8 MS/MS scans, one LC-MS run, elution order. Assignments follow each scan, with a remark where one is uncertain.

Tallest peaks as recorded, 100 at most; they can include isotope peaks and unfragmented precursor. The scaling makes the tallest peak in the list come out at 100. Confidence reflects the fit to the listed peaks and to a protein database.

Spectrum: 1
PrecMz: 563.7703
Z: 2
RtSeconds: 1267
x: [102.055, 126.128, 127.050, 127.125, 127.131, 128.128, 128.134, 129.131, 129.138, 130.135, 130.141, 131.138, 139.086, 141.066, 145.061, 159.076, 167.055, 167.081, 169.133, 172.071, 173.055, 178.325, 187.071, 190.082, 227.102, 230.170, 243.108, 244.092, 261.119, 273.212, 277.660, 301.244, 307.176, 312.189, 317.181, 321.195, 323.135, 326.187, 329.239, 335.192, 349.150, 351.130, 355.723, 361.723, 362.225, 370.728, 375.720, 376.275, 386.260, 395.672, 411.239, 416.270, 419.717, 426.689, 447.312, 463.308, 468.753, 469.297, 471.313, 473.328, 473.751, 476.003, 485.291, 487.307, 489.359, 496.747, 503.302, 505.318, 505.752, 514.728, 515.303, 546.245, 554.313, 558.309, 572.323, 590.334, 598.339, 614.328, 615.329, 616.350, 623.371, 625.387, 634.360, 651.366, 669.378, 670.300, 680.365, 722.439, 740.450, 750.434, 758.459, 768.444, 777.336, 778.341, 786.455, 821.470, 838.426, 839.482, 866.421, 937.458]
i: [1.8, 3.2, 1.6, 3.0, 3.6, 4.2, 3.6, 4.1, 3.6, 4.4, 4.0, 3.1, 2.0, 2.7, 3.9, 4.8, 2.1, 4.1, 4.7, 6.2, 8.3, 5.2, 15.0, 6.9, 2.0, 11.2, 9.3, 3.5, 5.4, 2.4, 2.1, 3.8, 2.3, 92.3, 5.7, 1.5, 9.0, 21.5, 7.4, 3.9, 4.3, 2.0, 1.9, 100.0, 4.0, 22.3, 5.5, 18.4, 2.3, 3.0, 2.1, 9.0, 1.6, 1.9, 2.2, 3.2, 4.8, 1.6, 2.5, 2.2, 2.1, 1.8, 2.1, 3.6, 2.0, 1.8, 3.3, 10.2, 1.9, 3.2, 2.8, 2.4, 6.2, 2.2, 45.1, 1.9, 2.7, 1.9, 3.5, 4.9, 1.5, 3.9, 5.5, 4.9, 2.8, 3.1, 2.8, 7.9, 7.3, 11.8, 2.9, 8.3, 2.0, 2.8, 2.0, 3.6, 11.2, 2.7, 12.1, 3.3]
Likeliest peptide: [TMT6plex]-VSSS[Phospho]PVANG
Confidence in the match: firm, 98%
Mods: a TMT 6/10/11-plex tag on the N-terminus and phosphorylation on S4
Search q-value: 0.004
Specificity: one end was not made by the enzyme
Assigned peaks:
mz,ion
126.13,tag reporter
127.13,tag reporter
127.13,tag reporter
128.13,tag reporter
128.13,tag reporter
129.13,tag reporter
129.14,tag reporter
130.14,tag reporter
130.14,tag reporter
131.14,tag reporter
172.07,y2-H2O
173.06,y2-NH3
190.08,y2
230.17,intact tag
243.11,y3-H2O
244.09,y3-NH3
261.12,y3
301.24,a1
329.24,b1
416.27,b2
485.29,b3-H2O
503.30,b3
572.32,b4-H3PO4
669.38,b5-H3PO4
670.30,b4
768.44,b6-H3PO4
838.43,a6
839.48,b7-H3PO4
866.42,b6
937.46,b7

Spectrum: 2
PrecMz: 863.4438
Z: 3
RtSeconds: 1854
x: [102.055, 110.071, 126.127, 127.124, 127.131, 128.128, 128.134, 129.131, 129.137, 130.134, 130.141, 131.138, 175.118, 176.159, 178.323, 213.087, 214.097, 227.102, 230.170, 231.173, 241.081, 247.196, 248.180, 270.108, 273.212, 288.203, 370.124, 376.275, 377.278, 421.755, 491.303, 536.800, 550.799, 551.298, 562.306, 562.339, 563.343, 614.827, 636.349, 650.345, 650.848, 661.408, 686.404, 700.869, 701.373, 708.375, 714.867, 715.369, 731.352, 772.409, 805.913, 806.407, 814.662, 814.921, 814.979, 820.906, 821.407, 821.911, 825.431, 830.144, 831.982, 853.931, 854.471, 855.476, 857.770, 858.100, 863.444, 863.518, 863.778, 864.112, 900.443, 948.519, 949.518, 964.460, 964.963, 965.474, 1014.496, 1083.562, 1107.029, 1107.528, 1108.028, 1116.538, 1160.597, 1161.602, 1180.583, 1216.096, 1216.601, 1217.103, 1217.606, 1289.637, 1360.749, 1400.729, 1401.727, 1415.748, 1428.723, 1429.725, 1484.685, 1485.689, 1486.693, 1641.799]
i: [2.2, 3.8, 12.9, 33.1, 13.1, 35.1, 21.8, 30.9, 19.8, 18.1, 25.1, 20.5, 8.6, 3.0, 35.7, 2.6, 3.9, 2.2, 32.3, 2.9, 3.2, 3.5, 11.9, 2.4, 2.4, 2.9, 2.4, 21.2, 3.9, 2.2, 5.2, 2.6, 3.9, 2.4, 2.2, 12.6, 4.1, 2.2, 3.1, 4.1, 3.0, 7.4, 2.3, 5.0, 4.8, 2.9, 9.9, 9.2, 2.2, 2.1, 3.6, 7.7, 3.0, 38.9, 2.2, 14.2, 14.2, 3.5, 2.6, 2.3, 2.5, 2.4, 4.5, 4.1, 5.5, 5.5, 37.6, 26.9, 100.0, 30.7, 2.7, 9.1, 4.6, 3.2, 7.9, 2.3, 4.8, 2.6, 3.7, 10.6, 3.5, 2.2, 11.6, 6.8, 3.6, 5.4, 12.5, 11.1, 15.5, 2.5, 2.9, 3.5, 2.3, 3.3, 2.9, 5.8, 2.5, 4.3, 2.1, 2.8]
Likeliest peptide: [TMT6plex]-QK[Lactyl]QREEQAEPDGTEVADK[TMT6plex]
Confidence in the match: fair, 75%
Assigned peaks:
mz,ion
102.06,imm(E)
126.13,tag reporter
127.12,tag reporter
127.13,tag reporter
128.13,tag reporter
128.13,tag reporter
129.13,tag reporter
129.14,tag reporter
130.13,tag reporter
130.14,tag reporter
131.14,tag reporter
230.17,intact tag
231.17,intact tag isotope
270.11,int. PDG
376.28,y1
377.28,y1 isotope
421.76,b4++
491.30,y2
550.80,b6++
551.30,b6++ isotope
562.34,y3
563.34,y3 isotope
614.83,b7++
650.35,b8++
650.85,b8++ isotope
661.41,y4
686.40,b3
714.87,b9++
715.37,b9++ isotope
820.91,b11++
821.41,b11++ isotope
821.91,b11++ 2nd isotope
857.77,precursor-NH3+++
858.10,precursor-NH3+++ isotope
863.44,precursor+++
863.78,precursor+++ isotope
864.11,precursor+++ 2nd isotope
948.52,y7
949.52,y7 isotope
964.46,b14++
1083.56,b6-NH3
1107.03,b17++
1107.53,y17-NH3++
1108.03,y17-NH3++ isotope
1160.60,y9
1161.60,y9 isotope
1289.64,y10
1400.73,a9
1401.73,a9 isotope
1428.72,b9

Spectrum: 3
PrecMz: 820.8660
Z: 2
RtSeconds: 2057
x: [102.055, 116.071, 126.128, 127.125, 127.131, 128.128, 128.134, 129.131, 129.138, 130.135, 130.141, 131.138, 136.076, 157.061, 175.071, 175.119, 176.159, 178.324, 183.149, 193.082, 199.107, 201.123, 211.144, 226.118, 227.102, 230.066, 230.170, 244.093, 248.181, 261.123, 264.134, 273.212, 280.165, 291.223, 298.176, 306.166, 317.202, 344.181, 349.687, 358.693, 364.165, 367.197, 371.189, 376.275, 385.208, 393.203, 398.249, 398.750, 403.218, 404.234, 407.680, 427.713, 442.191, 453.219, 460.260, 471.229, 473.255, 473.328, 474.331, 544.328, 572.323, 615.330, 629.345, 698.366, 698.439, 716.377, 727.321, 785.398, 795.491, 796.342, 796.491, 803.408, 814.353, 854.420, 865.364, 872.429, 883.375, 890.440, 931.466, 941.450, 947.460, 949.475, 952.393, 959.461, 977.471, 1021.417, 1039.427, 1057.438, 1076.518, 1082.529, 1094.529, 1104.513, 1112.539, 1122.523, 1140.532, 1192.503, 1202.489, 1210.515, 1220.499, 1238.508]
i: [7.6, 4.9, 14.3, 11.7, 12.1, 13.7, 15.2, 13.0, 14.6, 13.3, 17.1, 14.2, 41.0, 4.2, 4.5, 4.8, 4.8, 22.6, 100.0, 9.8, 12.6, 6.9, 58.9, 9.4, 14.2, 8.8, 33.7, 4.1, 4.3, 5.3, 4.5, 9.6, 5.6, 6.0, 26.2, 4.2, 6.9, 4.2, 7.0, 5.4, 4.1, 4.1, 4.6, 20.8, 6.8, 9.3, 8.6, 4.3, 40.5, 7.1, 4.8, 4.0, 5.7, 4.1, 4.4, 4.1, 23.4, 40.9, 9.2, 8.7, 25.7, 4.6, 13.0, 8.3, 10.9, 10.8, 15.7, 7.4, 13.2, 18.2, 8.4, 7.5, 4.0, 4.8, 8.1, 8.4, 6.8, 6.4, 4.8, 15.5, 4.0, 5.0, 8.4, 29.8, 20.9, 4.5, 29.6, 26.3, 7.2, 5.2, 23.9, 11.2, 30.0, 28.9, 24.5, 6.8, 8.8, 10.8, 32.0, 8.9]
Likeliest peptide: [TMT6plex]-SSS[Phospho]VGSSSSYPISS
Confidence in the match: good, 95%
Mods: a TMT 6/10/11-plex tag on the N-terminus and phosphorylation on S3
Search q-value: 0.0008
Specificity: one end was not made by the enzyme
Assigned peaks:
mz,ion
126.13,tag reporter
127.13,tag reporter
127.13,tag reporter
128.13,tag reporter
128.13,tag reporter
129.13,tag reporter
129.14,tag reporter
130.14,tag reporter
130.14,tag reporter
131.14,tag reporter
136.08,imm(Y)
175.07,y2-H2O
193.08,y2
230.17,intact tag
280.17,int. PIS-H2O
298.18,int. PIS
306.17,y3
317.20,b1
385.21,y4-H2O
403.22,y4
404.23,b2
473.26,b3-H3PO4
572.32,b4-H3PO4
629.35,b5-H3PO4
716.38,b6-H3PO4
727.32,b5
796.34,b6-H2O
803.41,b7-H3PO4
814.35,b6
883.38,b7-H2O
890.44,b8-H3PO4
977.47,b9-H3PO4
1057.44,b9-H2O
1140.53,b10-H3PO4
1210.52,a10
1220.50,b10-H2O
1238.51,b10

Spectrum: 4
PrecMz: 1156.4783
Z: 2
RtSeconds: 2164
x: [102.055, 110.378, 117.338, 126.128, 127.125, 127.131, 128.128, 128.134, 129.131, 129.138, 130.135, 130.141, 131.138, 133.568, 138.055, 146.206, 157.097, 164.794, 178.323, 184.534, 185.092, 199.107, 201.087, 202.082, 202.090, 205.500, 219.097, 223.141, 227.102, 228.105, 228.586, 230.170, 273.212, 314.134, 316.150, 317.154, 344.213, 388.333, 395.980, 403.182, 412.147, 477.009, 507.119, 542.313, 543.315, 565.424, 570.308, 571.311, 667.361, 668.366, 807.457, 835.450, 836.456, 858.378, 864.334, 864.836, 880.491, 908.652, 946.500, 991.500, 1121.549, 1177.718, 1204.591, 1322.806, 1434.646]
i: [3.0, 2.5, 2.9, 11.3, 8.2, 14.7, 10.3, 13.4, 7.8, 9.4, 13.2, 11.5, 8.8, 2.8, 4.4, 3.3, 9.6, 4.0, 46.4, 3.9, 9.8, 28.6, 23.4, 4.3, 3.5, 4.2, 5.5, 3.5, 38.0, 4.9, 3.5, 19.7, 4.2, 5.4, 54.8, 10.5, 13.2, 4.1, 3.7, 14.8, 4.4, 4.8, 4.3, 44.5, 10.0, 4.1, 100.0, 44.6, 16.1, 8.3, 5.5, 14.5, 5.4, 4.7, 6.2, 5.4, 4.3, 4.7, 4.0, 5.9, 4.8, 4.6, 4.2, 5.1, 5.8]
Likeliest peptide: [TMT6plex]-GGPEPPASS[Phospho]EM[Oxidation]DDNSLSPEA
Confidence in the match: speculative, 35%
Close rivals: [TMT6plex]-GGPEPPAS[Phospho]SEM[Oxidation]DDNSLSPEA [speculative, 30%]; [TMT6plex]-GGPEPPASSEM[Oxidation]DDNS[Phospho]LSPEA [speculative, 25%]
Assigned peaks (first sequence):
mz,ion
102.06,imm(E)
126.13,tag reporter
127.13,tag reporter
127.13,tag reporter
128.13,tag reporter
128.13,tag reporter
129.13,tag reporter
129.14,tag reporter
130.14,tag reporter
130.14,tag reporter
131.14,tag reporter
157.10,int. SP-CO
185.09,int. SP
199.11,int. PE-CO
201.09,y2-H2O
202.08,int. NS
202.09,y2-H2O isotope
219.10,y2
227.10,int. PE
228.11,int. PE isotope
230.17,intact tag
314.13,int. SPE
316.15,y3
317.15,y3 isotope
344.21,b2
403.18,y4
542.31,a4
543.32,a4 isotope
570.31,b4
571.31,b4 isotope
667.36,b5
668.37,b5 isotope
807.46,a7
835.45,b7
836.46,b7 isotope
991.50,b9-H3PO4

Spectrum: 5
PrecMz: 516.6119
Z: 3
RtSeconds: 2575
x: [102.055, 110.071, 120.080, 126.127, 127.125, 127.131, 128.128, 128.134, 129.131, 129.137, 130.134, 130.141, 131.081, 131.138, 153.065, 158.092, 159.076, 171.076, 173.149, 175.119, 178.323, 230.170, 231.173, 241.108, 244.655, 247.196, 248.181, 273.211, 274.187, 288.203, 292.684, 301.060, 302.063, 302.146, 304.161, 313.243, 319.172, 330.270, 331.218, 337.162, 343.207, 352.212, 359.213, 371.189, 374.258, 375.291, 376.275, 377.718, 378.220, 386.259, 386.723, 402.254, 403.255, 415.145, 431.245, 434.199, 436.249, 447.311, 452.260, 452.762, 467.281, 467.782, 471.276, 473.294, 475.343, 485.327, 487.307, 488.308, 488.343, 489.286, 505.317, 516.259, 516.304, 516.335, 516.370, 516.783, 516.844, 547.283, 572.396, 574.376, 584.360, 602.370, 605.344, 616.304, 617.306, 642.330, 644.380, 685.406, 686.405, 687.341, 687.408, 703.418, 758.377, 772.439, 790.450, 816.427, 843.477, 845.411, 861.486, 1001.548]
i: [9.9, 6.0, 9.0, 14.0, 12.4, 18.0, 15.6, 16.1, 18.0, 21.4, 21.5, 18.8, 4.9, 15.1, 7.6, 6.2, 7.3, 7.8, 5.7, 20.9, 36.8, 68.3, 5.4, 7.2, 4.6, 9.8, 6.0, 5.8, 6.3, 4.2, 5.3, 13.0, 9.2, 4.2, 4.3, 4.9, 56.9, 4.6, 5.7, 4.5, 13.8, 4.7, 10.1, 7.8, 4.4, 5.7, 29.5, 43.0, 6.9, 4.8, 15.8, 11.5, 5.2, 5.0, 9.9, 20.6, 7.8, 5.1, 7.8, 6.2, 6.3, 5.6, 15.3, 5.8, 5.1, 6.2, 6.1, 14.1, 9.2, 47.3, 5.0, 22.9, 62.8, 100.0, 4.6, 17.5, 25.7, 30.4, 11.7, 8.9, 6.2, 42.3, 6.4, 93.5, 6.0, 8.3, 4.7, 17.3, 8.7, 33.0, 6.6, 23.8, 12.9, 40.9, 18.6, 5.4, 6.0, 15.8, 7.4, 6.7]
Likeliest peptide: [TMT6plex]-TASLTSAAS[Dehydrated]IDGSR
Confidence in the match: good, 90%
Mods: a TMT 6/10/11-plex tag on the N-terminus and dehydration on S9
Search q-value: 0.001
Assigned peaks:
mz,ion
126.13,tag reporter
127.13,tag reporter
127.13,tag reporter
128.13,tag reporter
128.13,tag reporter
129.13,tag reporter
129.14,tag reporter
130.13,tag reporter
130.14,tag reporter
131.08,int. AS-CO
131.14,tag reporter
158.09,y1-NH3
159.08,int. AS
175.12,y1
230.17,intact tag
231.17,intact tag isotope
302.15,y3-NH3
319.17,y3
331.22,b1
374.26,a2
402.25,b2
403.26,b2 isotope
434.20,y4
471.28,b3-H2O
489.29,b3
547.28,y5
574.38,a4
584.36,b4-H2O
602.37,b4
616.30,y6
617.31,y6 isotope
685.41,b5-H2O
686.41,b5-H2O isotope
687.34,y7
687.41,b5-H2O 2nd isotope
703.42,b5
758.38,y8
772.44,b6-H2O
790.45,b6
843.48,b7-H2O
845.41,y9
861.49,b7
1001.55,b9

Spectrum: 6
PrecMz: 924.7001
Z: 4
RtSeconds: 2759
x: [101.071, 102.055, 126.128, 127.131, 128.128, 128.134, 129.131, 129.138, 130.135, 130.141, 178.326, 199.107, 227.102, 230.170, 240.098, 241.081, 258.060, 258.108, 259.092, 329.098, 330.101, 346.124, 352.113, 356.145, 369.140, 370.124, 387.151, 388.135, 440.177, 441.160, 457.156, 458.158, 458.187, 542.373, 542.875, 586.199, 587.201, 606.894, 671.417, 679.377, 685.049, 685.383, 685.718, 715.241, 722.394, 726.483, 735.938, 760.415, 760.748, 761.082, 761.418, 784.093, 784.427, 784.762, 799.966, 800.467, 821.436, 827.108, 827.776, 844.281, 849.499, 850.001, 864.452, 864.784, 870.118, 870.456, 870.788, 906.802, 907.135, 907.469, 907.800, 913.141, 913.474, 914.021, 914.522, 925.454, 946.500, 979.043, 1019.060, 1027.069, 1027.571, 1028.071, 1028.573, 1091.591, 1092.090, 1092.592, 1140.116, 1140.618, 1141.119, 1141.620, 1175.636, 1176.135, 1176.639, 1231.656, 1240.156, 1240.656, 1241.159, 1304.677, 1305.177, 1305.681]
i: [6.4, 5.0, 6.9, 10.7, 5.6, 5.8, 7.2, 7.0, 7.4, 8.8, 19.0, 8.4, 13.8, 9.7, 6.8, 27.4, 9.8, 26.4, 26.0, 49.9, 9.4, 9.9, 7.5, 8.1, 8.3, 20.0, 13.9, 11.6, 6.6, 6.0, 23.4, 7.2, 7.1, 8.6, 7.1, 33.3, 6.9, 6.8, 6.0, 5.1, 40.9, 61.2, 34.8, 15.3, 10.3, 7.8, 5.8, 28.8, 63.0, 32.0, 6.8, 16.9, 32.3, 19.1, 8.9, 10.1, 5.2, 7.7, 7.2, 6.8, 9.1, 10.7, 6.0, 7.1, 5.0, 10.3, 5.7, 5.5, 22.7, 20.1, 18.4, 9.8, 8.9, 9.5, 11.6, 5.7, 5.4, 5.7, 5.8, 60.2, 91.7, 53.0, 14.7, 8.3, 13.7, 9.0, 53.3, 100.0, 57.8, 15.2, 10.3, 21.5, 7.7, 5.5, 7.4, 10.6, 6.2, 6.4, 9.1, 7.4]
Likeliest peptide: [TMT6plex]-ET[Phospho]EQVEEEAQEEEEVQEEEK[TMT6plex]PRPK[TMT6plex]
Confidence in the match: good, 90%
Mods: a TMT 6/10/11-plex tag on the N-terminus, phosphorylation on T2, a TMT 6/10/11-plex tag on K20 and a TMT 6/10/11-plex tag on K24
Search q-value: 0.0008
Specificity: one end was not made by the enzyme
Assigned peaks:
mz,ion
101.07,imm(Q)
102.06,imm(E)
126.13,tag reporter
127.13,tag reporter
128.13,tag reporter
128.13,tag reporter
129.13,tag reporter
129.14,tag reporter
130.14,tag reporter
130.14,tag reporter
230.17,intact tag
542.37,y5++
542.88,y5++ isotope
606.89,y6++
671.42,y7++
726.48,y4
735.94,y8++
799.97,y9++
800.47,y9++ isotope
849.50,y10++
850.00,y10++ isotope
914.02,y11++
914.52,y11++ isotope

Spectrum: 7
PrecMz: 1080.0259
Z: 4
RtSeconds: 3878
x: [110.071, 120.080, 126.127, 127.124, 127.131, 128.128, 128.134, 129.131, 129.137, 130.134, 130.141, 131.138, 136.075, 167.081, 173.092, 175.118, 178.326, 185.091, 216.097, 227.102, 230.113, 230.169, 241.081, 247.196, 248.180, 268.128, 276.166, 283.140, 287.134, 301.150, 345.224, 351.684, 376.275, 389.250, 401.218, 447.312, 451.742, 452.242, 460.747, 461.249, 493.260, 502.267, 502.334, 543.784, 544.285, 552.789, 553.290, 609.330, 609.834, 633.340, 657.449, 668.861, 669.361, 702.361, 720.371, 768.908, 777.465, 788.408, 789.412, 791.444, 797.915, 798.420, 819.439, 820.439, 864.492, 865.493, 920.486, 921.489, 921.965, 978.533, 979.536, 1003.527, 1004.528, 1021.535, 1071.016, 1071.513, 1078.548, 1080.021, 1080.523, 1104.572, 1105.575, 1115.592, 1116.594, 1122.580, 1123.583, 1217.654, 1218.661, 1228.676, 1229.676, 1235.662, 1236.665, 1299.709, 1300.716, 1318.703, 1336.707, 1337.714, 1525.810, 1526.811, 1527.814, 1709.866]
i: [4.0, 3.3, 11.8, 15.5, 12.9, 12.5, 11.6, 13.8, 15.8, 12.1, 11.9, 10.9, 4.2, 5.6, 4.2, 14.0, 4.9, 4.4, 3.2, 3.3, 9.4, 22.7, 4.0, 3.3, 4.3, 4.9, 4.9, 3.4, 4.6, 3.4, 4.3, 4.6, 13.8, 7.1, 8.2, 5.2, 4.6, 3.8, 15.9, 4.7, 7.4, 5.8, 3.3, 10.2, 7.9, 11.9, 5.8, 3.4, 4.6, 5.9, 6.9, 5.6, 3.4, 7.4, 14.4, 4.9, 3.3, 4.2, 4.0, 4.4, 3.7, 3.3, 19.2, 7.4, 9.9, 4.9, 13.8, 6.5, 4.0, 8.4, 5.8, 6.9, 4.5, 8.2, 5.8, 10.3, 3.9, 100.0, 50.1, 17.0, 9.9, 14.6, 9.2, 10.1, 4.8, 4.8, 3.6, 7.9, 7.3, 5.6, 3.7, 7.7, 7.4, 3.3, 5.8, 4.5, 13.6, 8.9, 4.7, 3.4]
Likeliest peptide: [TMT6plex]-TNTSSVTTTITQAT[Phospho]ATANTANTENSPQ[Deamidated]ALHNSQFLLTR at M+1
Confidence in the match: fair, 75%
Assigned peaks:
mz,ion
110.07,imm(H)
120.08,imm(F)
126.13,tag reporter
127.12,tag reporter
127.13,tag reporter
128.13,tag reporter
128.13,tag reporter
129.13,tag reporter
129.14,tag reporter
130.13,tag reporter
130.14,tag reporter
131.14,tag reporter
167.08,int. SP-H2O
173.09,int. AT
175.12,y1
185.09,int. SP
216.10,int. NT
227.10,int. PQ[Deamidated]
230.11,int. TQ
230.17,intact tag
276.17,y2
283.14,int. TQA-H2O
287.13,int. TAN
301.15,int. TQA
389.25,y3
502.33,y4
633.34,b4
702.36,b5-H2O
720.37,b5
777.47,y6
791.44,a6
797.92,y14-H2O++
798.42,y14-H2O++ isotope
819.44,b6
820.44,b6 isotope
864.49,y7
865.49,y7 isotope
920.49,b7
921.49,b7 isotope
978.53,y8
979.54,y8 isotope
1003.53,b8-H2O
1004.53,b8-H2O isotope
1021.54,b8
1104.57,b9-H2O
1105.58,b9-H2O isotope
1115.59,y9
1116.59,y9 isotope
1122.58,b9
1123.58,b9 isotope
1217.65,b10-H2O
1218.66,b10-H2O isotope
1228.68,y10
1229.68,y10 isotope
1235.66,b10
1236.67,b10 isotope
1299.71,y11
1300.72,y11 isotope
1318.70,b11-H2O
1336.71,b11
1337.71,b11 isotope
1525.81,y13
1526.81,y13 isotope
1527.81,y13 2nd isotope

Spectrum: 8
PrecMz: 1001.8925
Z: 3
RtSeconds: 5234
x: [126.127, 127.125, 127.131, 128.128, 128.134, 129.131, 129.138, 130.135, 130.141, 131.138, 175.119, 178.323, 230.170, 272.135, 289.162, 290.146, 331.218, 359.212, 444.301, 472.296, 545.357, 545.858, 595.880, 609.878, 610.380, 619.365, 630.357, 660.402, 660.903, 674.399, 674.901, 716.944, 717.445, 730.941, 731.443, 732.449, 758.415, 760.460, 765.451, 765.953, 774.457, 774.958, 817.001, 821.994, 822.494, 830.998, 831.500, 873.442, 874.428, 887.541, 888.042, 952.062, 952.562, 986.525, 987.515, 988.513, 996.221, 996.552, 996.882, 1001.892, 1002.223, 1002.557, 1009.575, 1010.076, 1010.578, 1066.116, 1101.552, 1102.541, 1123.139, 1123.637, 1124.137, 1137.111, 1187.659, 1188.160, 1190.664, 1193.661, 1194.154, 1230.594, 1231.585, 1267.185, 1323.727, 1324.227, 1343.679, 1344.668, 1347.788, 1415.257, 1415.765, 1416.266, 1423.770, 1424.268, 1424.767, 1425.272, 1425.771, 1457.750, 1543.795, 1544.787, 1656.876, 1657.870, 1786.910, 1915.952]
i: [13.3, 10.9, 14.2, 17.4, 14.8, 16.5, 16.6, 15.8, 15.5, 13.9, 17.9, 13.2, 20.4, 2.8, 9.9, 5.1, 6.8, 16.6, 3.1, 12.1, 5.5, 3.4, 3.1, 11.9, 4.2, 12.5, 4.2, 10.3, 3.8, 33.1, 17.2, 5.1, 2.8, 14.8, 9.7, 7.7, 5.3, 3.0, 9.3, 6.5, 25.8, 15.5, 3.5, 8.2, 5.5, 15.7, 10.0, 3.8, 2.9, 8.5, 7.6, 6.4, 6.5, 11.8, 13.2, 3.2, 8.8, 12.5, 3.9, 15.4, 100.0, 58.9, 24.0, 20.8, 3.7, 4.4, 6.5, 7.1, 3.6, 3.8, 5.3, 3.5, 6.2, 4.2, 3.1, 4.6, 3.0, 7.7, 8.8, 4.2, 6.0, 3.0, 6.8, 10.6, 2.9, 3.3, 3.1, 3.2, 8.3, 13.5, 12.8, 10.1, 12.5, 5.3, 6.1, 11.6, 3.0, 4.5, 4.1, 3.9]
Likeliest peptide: [TMT6plex]-ELFLK[TMT6plex]EEISLLEDLN[Deamidated]QVIENR
Confidence in the match: fair, 80%
Close rivals: [TMT6plex]-ELFLK[TMT6plex]EEISLLEDLNQ[Deamidated]VIENR [speculative, 15%]
Assigned peaks (first sequence):
mz,ion
126.13,tag reporter
127.13,tag reporter
127.13,tag reporter
128.13,tag reporter
128.13,tag reporter
129.13,tag reporter
129.14,tag reporter
130.14,tag reporter
130.14,tag reporter
131.14,tag reporter
175.12,y1
230.17,intact tag
272.14,y2-NH3
289.16,y2
331.22,a1
359.21,b1
444.30,a2
472.30,b2
545.36,b5++
545.86,b5++ isotope
609.88,b6++
610.38,b6++ isotope
619.37,b3
630.36,y5
674.40,b7++
674.90,b7++ isotope
730.94,b8++
731.44,b8++ isotope
758.42,y6
765.45,b9-H2O++
765.95,b9-H2O++ isotope
774.46,b9++
774.96,b9++ isotope
821.99,b10-H2O++
822.49,b10-H2O++ isotope
831.00,b10++
831.50,b10++ isotope
873.44,y7
887.54,b11++
888.04,b11++ isotope
952.06,b12++
952.56,b12++ isotope
986.53,y8
996.22,precursor-NH3+++
996.55,precursor-NH3+++ isotope
996.88,precursor-NH3+++ 2nd isotope
1001.89,precursor+++
1009.58,b13++
1010.08,b13++ isotope
1010.58,b13++ 2nd isotope
1066.12,b14++
1101.55,y9
1187.66,b16++
1188.16,b16++ isotope
1230.59,y10
1343.68,y11
1347.79,b7
1543.80,y13
1656.88,y14
1657.87,y14 isotope

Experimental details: The biological material was derived from Mus musculus. Experimental condition: strain: C57BL/6J; material: quadriceps muscle; extract: TiO2 phosphopeptide enrichment (acetyl-lysine flow-through); sex: female; mixed groups: young, aged, aged + Corylin, pooled reference. For digestion, trypsin was used. Instrument used: Orbitrap Fusion Lumos.